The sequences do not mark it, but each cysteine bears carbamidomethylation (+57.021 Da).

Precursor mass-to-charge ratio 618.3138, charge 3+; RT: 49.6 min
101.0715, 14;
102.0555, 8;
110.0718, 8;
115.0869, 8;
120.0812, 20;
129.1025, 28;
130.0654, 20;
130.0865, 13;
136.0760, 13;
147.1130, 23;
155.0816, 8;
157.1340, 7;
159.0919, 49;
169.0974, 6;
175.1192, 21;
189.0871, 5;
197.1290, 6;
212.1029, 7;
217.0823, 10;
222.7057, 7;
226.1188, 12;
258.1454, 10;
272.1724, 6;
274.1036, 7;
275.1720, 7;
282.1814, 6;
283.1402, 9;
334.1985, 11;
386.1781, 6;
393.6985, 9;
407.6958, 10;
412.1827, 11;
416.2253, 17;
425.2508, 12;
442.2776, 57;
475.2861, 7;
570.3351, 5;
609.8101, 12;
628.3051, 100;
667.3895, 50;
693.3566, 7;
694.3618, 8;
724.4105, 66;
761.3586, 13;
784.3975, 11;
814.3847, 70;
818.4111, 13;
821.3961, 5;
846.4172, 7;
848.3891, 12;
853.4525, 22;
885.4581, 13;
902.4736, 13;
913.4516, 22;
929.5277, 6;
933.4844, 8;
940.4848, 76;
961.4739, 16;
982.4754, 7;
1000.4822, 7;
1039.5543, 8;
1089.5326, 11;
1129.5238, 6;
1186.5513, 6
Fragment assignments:
| m/z | ion |
|---|---|
| 101.07 | Imm-Q |
| 102.06 | Imm-E |
| 155.08 | internal GP |
| 159.09 | Imm-W |
| 175.12 | y(1) |
| 189.09 | internal ST |
| 217.08 | internal SE |
| 226.12 | internal PQ |
| 274.10 | internal SEG |
| 283.14 | internal GPQ |
| 334.20 | y(6)++ |
| 407.70 | b(7)++ |
| 412.18 | internal EGPQ |
| 416.23 | b(4) |
| 425.25 | y(4)-NH3 |
| 442.28 | y(4) |
| 570.34 | y(5) |
| 628.31 | b(6) |
| 667.39 | y(6) |
| 724.41 | y(7) |
| 814.38 | b(7) |
| 853.45 | y(8) |
| 885.46 | a(8) |
| 913.45 | b(8) |
| 940.48 | y(9) |
| 982.48 | b(9)-H2O |
| 1000.48 | b(9) |
| 1039.55 | y(10) |
| 1129.52 | b(10) |
| 1186.55 | b(11) |
Proposed sequence: RASTPDWVSEGPQPGLR
Match confidence: confident, 99%
Close rivals: none close
Formula: C80H125N25O26; Precursor mass error: -1.7 ppm; Cleavages seen: 10 of 16; Protein's organism: Homo sapiens

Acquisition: Species: Homo sapiens. Recorded for this sample: material: kidney tissue; method: LC-MS/MS, Q Exactive HF. Fragmented by HCD.